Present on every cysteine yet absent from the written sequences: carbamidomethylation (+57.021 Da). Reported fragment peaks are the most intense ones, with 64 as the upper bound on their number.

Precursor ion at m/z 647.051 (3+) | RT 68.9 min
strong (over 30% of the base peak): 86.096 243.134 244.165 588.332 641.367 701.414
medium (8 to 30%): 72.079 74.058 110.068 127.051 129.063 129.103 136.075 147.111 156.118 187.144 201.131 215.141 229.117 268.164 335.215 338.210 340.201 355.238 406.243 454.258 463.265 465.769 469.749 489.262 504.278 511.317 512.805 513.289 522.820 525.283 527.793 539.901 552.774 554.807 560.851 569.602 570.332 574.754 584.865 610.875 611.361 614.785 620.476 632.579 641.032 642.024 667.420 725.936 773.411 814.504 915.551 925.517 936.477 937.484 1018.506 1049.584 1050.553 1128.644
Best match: RVVGLAAGSNVTLLVDQVK [high, 99%]
Modifications: none
Chemical formula: C85H151N25O26
Calculated monoisotopic mass: 1938.1262 Da
Cleavages seen: 9 of 18
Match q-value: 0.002
Neutral mass: 1938.131 Da
Specificity: one end was not made by the enzyme
Peak labels: 72.079 V immonium, 86.096 L/I immonium, 129.103 y1-H2O, 147.111 y1, 406.243 b9^2+, 454.258 b10-H2O^2+, 463.265 b10^2+, 489.262 y4, 504.278 b11-NH3^2+, 512.805 b11^2+, 554.807 b12-NH3^2+, 570.332 y5-H2O, 588.332 y5, 611.361 b13-NH3^2+, 641.367 precursor-NH3^3+, 667.420 b7, 701.414 y6, 725.936 b15^2+, 814.504 y7, 915.551 y8, 925.517 b10, 1128.644 y10

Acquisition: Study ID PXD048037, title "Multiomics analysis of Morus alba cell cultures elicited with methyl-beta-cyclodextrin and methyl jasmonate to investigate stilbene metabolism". Source organism: Morus alba. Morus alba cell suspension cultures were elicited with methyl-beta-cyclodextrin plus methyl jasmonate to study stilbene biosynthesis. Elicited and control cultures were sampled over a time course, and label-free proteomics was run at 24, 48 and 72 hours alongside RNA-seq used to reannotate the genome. The sample: material: suspension culture cells; extract: total protein, phenol extraction, tryptic digest. The digestion used trypsin. The mass spectrometer used was 6550 iFunnel Q-TOF LC/MS, with CID as the fragmentation method.